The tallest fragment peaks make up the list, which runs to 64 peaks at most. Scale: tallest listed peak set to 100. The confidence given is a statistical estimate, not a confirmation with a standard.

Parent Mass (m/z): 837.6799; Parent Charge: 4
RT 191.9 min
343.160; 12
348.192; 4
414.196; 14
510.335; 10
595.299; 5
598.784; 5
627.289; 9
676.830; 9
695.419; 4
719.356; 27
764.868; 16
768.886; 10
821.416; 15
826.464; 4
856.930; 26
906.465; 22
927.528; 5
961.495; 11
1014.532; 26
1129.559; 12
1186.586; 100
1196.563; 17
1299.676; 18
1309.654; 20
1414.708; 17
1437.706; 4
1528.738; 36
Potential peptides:
* ALYTQGYRQDLQVVAINDLGDSTMNAHLLK - high
Mass error: -2.2 ppm | Intensity explained: 92% | Cleavages seen: 16 of 29 | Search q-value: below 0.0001 | Protein: Glyceraldehyde-3-phosphate dehydrogenase (gapA, Q88P44) | Location: 20-49
Assigned peaks:
* 510.335 = y4
* 695.419 = y6 +NA
* 826.464 = y7 +M
* 1014.532 = y9 +ST
* 1129.559 = y10 +D
* 1186.586 = y11 +G
* 1299.676 = y12 +L
* 1414.708 = y13 +D
* 1528.738 = y14 +N
* 764.868 = y14^2
* 821.416 = y15^2 +I
* 856.930 = y16^2 +A
* 906.465 = y17^2 +V
* 348.192 = b3 +ALY
* 1196.563 = b10
* 598.784 = b10^2
* 1309.654 = b11 +L
* 1437.706 = b12 +Q
* 719.356 = b12^2
* 768.886 = b13^2 +V
* 343.160 = internal-IND
* 414.196 = internal-AIND

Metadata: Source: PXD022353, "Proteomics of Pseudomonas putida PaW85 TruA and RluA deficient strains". Taxonomy: Pseudomonas putida KT2440. Experimental condition: strain: PaW85 (KT2440 isogenic); material: whole cells; genotype: truA deletion; medium: M9 glucose + casamino acids; time: mid-log phase. Digested with trypsin. MS/MS acquired on LTQ Orbitrap XL.